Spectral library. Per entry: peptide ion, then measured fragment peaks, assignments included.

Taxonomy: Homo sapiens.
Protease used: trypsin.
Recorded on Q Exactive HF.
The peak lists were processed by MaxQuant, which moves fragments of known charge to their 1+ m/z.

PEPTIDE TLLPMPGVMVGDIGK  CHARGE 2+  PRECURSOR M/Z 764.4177
147.113 / 8 (y1+)
153.102 / 14
159.092 / 8
171.111 / 6 (internal-IG)
175.118 / 5
187.144 / 63 (a2+)
201.105 / 22 (internal-PM-CO)
204.135 / 7 (y2+)
211.143 / 10 (internal-LP)
215.139 / 69 (b2+)
229.098 / 7 (internal-PM)
243.133 / 5
254.149 / 10 (internal-PGV)
258.142 / 9
275.170 / 5
317.217 / 6 (y3+)
385.189 / 7 (internal-MPGV)
484.260 / 6 (internal-PGVMV)
489.263 / 13 (y5+)
588.338 / 6 (y6+)
632.327 / 7
633.298 / 5
656.308 / 19
682.279 / 9
719.370 / 11 (y7+)
747.349 / 7
752.372 / 5
769.390 / 6
784.375 / 6
795.363 / 6
860.432 / 6
875.450 / 9 (y9+)
881.414 / 7
961.485 / 7
972.517 / 100 (y10+)
994.493 / 17
997.442 / 5
1058.527 / 10
1103.562 / 6 (y11+)
1200.600 / 24 (y12+)
Confidence in the match: 99%